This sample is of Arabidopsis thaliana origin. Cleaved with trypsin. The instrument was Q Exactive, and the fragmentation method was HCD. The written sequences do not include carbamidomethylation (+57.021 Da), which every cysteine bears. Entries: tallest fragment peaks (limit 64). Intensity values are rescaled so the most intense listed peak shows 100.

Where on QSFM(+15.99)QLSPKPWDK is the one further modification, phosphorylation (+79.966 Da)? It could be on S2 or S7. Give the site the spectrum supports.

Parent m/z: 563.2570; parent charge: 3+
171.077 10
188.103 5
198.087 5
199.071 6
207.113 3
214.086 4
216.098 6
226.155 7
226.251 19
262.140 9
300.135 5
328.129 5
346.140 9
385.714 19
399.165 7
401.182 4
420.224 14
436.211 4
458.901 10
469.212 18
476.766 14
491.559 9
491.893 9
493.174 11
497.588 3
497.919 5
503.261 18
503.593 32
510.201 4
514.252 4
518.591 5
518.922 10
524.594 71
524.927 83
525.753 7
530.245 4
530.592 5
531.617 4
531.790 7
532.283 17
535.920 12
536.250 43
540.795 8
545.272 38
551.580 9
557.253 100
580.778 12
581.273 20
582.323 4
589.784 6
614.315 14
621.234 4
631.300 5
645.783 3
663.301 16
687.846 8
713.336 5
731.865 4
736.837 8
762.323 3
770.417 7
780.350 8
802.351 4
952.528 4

y7++ at 469.212, y10++ at 663.301 and y11++ at 736.837 will fit S7 but will not fit S2. The peptide is QSFM(+15.99)QLS(+79.97)PKPWDK, with the modification on S7.

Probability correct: 99%
Identified fragments:
262.140  y2
545.272  y4
770.417  y6
385.714  y6++
469.212  y7++
525.753  y8++
589.784  y9++
663.301  y10++
736.837  y11++
491.559  y11+++
780.350  y12++
216.098  b2
510.201  b4
420.224  y7-H3PO4++
952.528  y8-H3PO4
476.766  y8-H3PO4++
540.795  y9-H3PO4++
580.778  y9-H2O++
581.273  y9-NH3++
614.315  y10-H3PO4++
631.300  y10-CH4SO++
687.846  y11-H3PO4++
198.087  b2-H2O
199.071  b2-NH3
346.140  b3-NH3
493.174  b4-NH3
621.234  b5-NH3
762.323  b12-H2O++
188.103  a2
530.592  p-H3PO4+++
557.253  p-H2O+++
226.155  int(PK)
399.165  int(PWD)
536.250  int(FM(+15.99)QL)
491.893  y11+++ M+1